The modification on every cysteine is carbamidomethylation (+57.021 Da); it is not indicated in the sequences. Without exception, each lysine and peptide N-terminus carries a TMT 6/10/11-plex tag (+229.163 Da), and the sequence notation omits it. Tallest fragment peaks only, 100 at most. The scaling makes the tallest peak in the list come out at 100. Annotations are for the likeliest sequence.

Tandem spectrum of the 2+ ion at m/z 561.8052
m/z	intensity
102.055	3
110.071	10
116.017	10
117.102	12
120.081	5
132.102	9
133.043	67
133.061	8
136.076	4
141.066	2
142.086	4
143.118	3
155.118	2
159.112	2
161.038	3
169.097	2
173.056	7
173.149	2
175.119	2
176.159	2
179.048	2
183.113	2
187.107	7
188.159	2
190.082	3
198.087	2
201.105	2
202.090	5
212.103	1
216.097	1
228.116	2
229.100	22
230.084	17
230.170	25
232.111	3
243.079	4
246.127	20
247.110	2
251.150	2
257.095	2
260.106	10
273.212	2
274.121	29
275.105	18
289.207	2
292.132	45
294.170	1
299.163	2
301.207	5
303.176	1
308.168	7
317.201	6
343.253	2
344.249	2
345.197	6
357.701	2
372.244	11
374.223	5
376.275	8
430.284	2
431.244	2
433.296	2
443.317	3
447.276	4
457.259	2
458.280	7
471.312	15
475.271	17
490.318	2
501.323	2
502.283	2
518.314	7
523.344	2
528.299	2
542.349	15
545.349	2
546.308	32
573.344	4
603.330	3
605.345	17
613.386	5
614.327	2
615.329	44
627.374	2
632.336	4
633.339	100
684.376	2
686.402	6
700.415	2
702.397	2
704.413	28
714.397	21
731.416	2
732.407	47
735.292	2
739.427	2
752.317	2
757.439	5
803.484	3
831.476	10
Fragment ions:
132.10 y1 +L
292.13 y2 +C
317.20 b1 +S
374.22 b2 +G
475.27 b3 +T
546.31 b4 +A
633.34 b5 +S
732.41 b6 +V
831.48 b7 +V
274.12 y2-H2O
457.26 b3-H2O
528.30 b4-H2O
615.33 b5-H2O
714.40 b6-H2O
289.21 a1
447.28 a3
518.31 a4
605.35 a5
704.41 a6
803.48 a7
133.04 immonium C(cam)
230.17 cleaved tag
ID: SGTASVVCL
Estimated confidence: almost certain
Formula: C44[13C]4H84N11[15N]O16S
Precursor mass error: +0.4 ppm
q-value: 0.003
Precursor neutral mass: 1121.596 Da
Termini: one end was not made by the enzyme
Residues the ladder does not order: none

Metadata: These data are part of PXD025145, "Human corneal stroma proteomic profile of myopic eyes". The sample under study is from Homo sapiens. Sample details: run type: fraction series; material: corneal stroma tissue (surgical lenticule); clinical group: myopia; tmt channels: low myopia (3 pools) and high myopia (3 pools); fraction: fraction 5. Proteolysis: trypsin. Mass spectrometer Q Exactive, fragmentation HCD.